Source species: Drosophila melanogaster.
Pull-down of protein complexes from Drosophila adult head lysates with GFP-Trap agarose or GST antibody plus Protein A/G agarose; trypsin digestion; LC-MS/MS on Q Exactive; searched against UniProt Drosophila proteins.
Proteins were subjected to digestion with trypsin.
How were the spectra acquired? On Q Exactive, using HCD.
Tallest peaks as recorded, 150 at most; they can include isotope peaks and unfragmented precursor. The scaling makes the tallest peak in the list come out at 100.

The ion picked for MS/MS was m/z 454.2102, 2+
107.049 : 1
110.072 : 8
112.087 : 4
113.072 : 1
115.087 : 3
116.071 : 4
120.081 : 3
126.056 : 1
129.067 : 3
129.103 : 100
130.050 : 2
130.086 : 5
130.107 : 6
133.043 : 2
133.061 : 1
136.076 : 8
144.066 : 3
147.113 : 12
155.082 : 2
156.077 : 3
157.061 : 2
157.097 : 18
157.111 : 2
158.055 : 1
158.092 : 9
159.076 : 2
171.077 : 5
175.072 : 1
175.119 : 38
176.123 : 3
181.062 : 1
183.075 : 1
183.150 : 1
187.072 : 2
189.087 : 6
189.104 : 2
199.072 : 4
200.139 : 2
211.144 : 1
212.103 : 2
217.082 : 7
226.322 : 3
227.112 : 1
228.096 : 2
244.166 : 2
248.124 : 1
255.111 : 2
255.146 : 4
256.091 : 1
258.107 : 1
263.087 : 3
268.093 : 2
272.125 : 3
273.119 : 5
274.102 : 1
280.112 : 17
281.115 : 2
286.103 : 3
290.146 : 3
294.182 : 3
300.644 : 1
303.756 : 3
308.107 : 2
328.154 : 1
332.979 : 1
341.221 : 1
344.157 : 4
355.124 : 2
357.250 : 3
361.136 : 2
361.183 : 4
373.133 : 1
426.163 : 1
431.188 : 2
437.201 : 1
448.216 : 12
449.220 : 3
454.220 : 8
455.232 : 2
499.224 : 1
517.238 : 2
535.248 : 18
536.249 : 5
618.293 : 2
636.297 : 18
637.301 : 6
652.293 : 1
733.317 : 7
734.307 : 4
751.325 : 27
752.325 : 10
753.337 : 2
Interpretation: GVDTSSADR (99%)
Precursor mass error: +1.7 ppm; Bonds covered: 7 of 8; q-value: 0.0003; Measured neutral mass: 906.406 Da; Stretches of unproven order: G1-V2
Annotation:
112.087 → imm. R-NH3
129.103 → a2
130.107 → a2 isotope
157.061 → internal-SS-H2O
157.097 → b2
157.111 → y1-H2O
158.092 → y1-NH3
159.076 → internal-SA
171.077 → internal-TS-H2O
175.072 → internal-SS
175.119 → y1
176.123 → y1 isotope
187.072 → internal-AD
189.087 → internal-TS
199.072 → internal-DT-H2O
217.082 → internal-DT
256.091 → internal-SAD-H2O
272.125 → b3
273.119 → y2-NH3
274.102 → internal-SAD
290.146 → y2
344.157 → y3-NH3
361.136 → internal-SSAD
361.183 → y3
431.188 → y4-NH3
448.216 → y4
449.220 → y4 isotope
517.238 → y5-H2O
535.248 → y5
536.249 → y5 isotope
636.297 → y6
637.301 → y6 isotope
733.317 → y7-H2O
751.325 → y7
752.325 → y7 isotope